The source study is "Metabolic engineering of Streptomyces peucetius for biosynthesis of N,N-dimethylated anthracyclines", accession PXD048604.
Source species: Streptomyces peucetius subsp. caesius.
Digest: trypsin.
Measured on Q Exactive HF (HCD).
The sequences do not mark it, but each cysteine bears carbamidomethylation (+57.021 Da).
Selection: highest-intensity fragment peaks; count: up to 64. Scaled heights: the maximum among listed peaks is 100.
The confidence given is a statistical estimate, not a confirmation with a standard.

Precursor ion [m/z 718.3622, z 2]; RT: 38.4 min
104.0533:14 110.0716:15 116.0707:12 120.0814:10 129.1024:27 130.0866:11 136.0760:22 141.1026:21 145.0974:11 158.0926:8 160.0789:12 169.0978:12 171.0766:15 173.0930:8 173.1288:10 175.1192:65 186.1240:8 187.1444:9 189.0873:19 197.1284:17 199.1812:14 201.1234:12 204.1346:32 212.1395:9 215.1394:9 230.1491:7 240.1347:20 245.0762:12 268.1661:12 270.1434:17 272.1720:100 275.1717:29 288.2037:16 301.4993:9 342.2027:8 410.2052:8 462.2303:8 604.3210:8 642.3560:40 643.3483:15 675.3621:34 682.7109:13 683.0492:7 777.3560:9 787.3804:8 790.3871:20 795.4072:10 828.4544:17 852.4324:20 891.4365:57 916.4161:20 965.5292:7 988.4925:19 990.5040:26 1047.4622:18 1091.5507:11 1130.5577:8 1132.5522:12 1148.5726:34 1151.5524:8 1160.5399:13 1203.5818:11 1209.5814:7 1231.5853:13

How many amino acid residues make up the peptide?
Peptide length = 14 residues.

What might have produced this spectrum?
#1 STVGTVTDANAMLR	90%

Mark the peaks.
104.0533 = immonium M, 158.0926 = y1-17, 171.0766 = b2-18, 175.1192 = y1, 189.0873 = b2, 270.1434 = b3-18, 288.2037 = y2, 604.3210 = y5, 675.3621 = y6, 790.3871 = y7, 891.4365 = y8, 990.5040 = y9, 1091.5507 = y10, 1130.5577 = y11-18, 1148.5726 = y11

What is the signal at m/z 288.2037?
At m/z 288.2037 the ion is y2, which denotes the last 2 residues (LR), charge 1+.

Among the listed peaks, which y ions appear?
y1, y2, y5, y6, y7, y8, y9, y10 and y11.

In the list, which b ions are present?
b2.